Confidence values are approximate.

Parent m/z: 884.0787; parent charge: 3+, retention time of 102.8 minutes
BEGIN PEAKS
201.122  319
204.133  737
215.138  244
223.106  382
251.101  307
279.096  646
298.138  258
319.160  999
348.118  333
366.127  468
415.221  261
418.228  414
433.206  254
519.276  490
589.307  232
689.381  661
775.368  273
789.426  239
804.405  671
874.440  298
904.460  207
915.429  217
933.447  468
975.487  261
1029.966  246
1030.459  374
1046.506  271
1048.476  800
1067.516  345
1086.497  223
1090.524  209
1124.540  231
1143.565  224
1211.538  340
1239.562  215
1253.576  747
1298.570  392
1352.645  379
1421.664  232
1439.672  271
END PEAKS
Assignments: 204.133 = y2 +GK; 319.160 = y3 +N[Deamidated]; 418.228 = y4 +V; 519.276 = y5 +T; 689.381 = y7 +GI; 804.405 = y8 +D; 933.447 = y9 +E; 1048.476 = y10 +D; 1211.538 = y11 +Y; 1298.570 = y12 +S; 1029.966 = y19(2+); 1086.497 = y20(2+) +L; 279.096 = b2 +YD; 366.127 = b3 +S; 1067.516 = b9; 1124.540 = b10 +G; 1253.576 = b11 +E; 1352.645 = b12 +V; 1439.672 = b13 +S; 1030.459 = y10-H2O; 348.118 = b3-H2O; 1421.664 = b13-H2O; 251.101 = a2; 201.122 = int SI; 215.138 = int IT
Candidate sequences:
  YDSILGRFN[Deamidated]GEVSYDEDGITVN[Deamidated]GK	0.95
Formula: C115H172N28O44
Monoisotopic mass: 2649.2082 Da
Precursor error: +2.3 ppm
Bonds covered: 17 of 23
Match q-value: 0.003
Stretches of unproven order: Y1-D2, G6-N9, G18-I19, G23-K24

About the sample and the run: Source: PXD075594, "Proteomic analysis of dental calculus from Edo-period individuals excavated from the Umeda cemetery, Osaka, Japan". The sample: organism: Homo sapiens; material: dental calculus (archaeological). Protease used: trypsin. Note that the data were acquired on Q Exactive Plus with HCD fragmentation.